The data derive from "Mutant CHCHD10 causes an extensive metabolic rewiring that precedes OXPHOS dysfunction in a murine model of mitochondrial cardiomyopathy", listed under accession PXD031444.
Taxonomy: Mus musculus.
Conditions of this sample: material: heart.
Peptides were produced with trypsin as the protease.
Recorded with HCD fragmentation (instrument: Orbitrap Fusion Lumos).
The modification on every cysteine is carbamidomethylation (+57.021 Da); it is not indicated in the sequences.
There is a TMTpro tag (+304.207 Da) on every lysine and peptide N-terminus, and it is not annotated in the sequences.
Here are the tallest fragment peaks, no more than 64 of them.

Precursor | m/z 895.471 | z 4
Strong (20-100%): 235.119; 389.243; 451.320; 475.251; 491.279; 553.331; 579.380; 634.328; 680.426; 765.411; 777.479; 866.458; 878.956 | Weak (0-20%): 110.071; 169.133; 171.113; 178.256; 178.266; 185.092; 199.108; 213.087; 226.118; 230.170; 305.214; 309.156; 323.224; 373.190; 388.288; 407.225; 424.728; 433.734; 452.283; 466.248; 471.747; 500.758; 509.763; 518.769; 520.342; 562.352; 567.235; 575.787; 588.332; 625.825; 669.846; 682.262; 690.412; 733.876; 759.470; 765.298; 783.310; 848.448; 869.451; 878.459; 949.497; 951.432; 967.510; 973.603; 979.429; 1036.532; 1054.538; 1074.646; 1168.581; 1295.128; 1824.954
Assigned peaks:
mz,ion
451.320,y1
579.380,y2
680.426,y3
777.479,y4
389.243,y4^2
973.603,y6
1074.646,y7
878.459,y13^2
452.283,b1
553.331,b2
765.411,b4
866.458,b5
967.510,b6
1054.538,b7
1168.581,b8
562.352,y2-NH3
759.470,y4-H2O
869.451,y13-H2O^2
848.448,b5-H2O
949.497,b6-H2O
1036.532,b7-H2O
1295.128,b22-NH3^2
171.113,int(VA)
185.092,int(PD-CO)
199.108,int(TP)
213.087,int(PD)
235.119,int(PH)
373.190,int(AGML)
567.235,int(PHTCA)
682.262,int(PHTCAD)
110.071,imm H
305.214,tag ion
878.956,y13^2 M+1
ID: FTPDTTSNVAAGMLIPHTCADTPVPTQK
Match confidence: 0.99
Runners-up: none found
Modified residues: only the fixed ones
Molecular formula: C144[13C]14H254N36[15N]4O49S2
Bond coverage: 14 of 27
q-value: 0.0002
Organism: Mus musculus
Precursor neutral mass: 3577.855 Da